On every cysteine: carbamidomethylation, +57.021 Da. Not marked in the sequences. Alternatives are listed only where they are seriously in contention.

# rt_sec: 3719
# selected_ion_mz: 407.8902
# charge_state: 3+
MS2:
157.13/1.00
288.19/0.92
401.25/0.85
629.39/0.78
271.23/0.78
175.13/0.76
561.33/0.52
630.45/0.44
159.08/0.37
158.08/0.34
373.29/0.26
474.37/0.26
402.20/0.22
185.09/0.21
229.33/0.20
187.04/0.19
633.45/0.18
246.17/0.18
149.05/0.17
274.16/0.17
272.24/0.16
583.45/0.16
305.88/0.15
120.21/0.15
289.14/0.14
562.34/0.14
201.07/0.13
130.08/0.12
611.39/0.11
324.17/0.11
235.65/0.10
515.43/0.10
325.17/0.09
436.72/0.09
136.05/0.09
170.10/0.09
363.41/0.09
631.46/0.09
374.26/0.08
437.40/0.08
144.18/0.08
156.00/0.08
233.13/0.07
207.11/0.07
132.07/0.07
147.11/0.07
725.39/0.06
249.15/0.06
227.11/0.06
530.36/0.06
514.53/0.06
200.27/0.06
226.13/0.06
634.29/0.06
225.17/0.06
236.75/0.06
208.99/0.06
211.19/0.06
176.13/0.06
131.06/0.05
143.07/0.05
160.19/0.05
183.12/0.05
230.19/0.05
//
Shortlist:
#1 MRIPYSWLR	99%
PTMs: none
Calculated monoisotopic mass: 1220.6488 Da
Precursor error: -0.1 ppm
Share of listed intensity explained: 51%
Protein: Phenylalanine--tRNA ligase beta subunit (pheT, I7G3K9)
Position in protein: 1-9
Neutral mass: 1220.649 Da
Order not shown by the fragments: M1-I3, P4-Y5, W7-L8
Marked peaks:
136.05  imm. Y
157.13  y1-H2O
159.08  imm. W
175.13  y1
201.07  b3(2+)
271.23  y2-NH3 or b2-NH3
288.19  y2 or b2
373.29  a3
401.25  b3
402.20  b3+i
474.37  y3
515.43  b8-H2O(2+)
561.33  y4
562.34  y4+i

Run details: Taxon: Mycolicibacterium smegmatis. Sample details: material: whole cells; medium: Middlebrook 7H9; time: mid-exponential phase (OD600 0.8); genotype: wild type. The sample was digested using trypsin. Acquisition instrument: Orbitrap Fusion. Fragments were measured at unit resolution, so match them within 0.5 m/z.